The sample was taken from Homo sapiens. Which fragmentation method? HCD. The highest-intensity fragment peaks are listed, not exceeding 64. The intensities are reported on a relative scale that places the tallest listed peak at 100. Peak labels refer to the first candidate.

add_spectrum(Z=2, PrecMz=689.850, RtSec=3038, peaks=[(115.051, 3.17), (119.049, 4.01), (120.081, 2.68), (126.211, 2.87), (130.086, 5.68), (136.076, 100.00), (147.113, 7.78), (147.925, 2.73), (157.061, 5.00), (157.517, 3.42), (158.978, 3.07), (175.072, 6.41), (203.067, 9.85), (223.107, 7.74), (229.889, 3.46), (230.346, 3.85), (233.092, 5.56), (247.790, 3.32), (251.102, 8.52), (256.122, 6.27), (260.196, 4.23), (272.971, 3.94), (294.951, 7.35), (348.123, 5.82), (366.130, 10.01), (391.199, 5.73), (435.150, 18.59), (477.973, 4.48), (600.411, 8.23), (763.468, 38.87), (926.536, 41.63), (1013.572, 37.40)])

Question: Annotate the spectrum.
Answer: y1 +K = 147.113, y2 +L = 260.196, y5 +NLI = 600.411, y6 +Y = 763.468, y7 +Y = 926.536, y8 +S = 1013.572, b2 +SD = 203.067, b3 +Y = 366.130, y1-NH3 = 130.086, b3-H2O = 348.123, b4-H2O = 435.150, a2 = 175.072, int YS-CO = 223.107, int YS-H2O = 233.092, int YS = 251.102, int YNL = 391.199, immonium Y = 136.076

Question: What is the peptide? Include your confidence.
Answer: SDYSYYNLILK - almost certain, 99%

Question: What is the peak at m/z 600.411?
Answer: mz=600.411; ion=y5; description=the last 5 residues (NLILK), charge 1+